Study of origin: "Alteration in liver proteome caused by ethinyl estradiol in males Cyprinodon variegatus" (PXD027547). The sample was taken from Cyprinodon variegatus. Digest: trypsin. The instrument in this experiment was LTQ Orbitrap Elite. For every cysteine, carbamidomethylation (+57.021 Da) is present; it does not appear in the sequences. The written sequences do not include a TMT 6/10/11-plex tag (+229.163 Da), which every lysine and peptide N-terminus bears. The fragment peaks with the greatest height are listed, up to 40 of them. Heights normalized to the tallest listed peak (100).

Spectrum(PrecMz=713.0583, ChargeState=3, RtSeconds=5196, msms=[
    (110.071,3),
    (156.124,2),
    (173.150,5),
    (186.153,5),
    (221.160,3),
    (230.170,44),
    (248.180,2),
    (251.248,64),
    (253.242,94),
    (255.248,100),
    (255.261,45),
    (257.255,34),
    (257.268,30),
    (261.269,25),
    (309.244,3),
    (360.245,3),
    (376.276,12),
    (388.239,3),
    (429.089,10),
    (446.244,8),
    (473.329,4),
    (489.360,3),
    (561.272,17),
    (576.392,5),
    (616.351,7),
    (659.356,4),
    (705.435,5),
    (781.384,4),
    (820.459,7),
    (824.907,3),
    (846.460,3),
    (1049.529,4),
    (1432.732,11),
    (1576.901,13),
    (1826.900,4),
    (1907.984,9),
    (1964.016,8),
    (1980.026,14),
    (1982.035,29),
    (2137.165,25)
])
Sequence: TDDLGKGGN[Deamidated]DESLK
Posterior probability: 0.85
Close rivals: none of these [0.15]
Calculated monoisotopic mass: 2136.1519 Da
Error: +0.6 ppm
Matched intensity: 25%
Backbone bonds with an ion: 8 of 13
Protein match: Superoxide dismutase [Cu-Zn] (A0A3Q2EED7)
Location: 124-137
Neutral mass: 2136.153 Da
Residues whose order the peaks leave open: T1-D2, L4-K6, G7-N9
Fragment matches: 230.170 [tag ion] | 376.276 [y1] | 446.244 [b2] | 489.360 [y2] | 561.272 [b3] | 576.392 [y3] | 659.356 [b9++] | 705.435 [y4] | 781.384 [b11++] | 820.459 [y5] | 824.907 [b12++] | 846.460 [y12++] | 1049.529 [y8] | 1432.732 [b10] | 1576.901 [y11] | 2137.165 [prec]